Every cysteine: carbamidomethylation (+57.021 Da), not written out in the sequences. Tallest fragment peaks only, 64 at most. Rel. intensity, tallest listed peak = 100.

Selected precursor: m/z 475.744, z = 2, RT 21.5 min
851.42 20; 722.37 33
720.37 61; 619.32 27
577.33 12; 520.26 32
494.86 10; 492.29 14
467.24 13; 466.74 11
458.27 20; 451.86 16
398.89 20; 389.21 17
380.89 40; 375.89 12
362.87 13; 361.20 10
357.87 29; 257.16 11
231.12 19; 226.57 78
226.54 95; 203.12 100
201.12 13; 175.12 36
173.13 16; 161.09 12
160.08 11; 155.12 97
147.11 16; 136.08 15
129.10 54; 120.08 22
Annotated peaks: 147.11 (y1 +K), 389.21 (y3 +NQ), 520.26 (y4 +M), 619.32 (y5 +V), 720.37 (y6 +T), 851.42 (y7 +M), 231.12 (b2 +VM), 129.10 (y1-H2O), 257.16 (y2-H2O), 203.12 (a2), 466.74 (parent-H2O++), 467.24 (parent-NH3++)
Plausible peptides:
1. VMTVMNQK (0.99)
Modified residues: none
Chemical formula: C39H71N11O12S2
Theoretical neutral mass: 949.4725 Da
Share of listed intensity explained: 38%
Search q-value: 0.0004

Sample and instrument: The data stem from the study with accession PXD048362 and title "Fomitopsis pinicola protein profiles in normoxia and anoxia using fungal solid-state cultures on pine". This sample is of Fomitopsis pinicola origin. Digestion protease: trypsin. The mass spectrometer used for acquisition was Orbitrap Exploris 480.